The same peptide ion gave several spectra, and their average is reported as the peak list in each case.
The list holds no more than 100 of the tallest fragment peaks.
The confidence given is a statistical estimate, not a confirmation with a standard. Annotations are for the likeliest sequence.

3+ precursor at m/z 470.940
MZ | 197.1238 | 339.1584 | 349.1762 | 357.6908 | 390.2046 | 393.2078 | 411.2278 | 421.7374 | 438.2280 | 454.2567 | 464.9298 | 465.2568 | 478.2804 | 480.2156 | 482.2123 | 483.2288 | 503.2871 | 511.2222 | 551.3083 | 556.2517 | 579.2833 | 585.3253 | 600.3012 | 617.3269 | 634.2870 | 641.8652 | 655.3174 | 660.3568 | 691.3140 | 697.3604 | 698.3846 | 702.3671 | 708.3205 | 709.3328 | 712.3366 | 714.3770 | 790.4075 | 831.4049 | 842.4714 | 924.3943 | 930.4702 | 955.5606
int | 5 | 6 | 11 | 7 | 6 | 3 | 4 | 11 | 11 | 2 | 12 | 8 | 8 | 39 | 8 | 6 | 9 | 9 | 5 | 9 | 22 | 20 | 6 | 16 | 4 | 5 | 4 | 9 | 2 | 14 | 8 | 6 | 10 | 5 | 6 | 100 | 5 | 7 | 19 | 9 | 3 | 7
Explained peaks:
y(3)+ +QSR	390.2046
y(4)+ +L	503.2871
y(5)+ +N	617.3269
y(6)+ +P	714.3770
y(6)++	357.6908
y(7)+ +K	842.4714
y(7)++	421.7374
y(8)+ +I	955.5606
y(8)++	478.2804
y(10)++ +DV	585.3253
y(11)++ +L	641.8652
y(5)-NH3+	600.3012
y(6)-NH3+	697.3604
y(6)-NH3++	349.1762
b(3)-H2O+	339.1584
b(4)-H2O+	438.2280
b(5)-H2O+	551.3083
p-H2O+++	464.9298
p-NH3+++	465.2568
Proposed peptide: QLDVIKPNLQSR
Assignment confidence: 99%
Other contenders: -
Intensity explained: 60%

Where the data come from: Organism of origin: Zea mays. Precursors were fragmented using CID.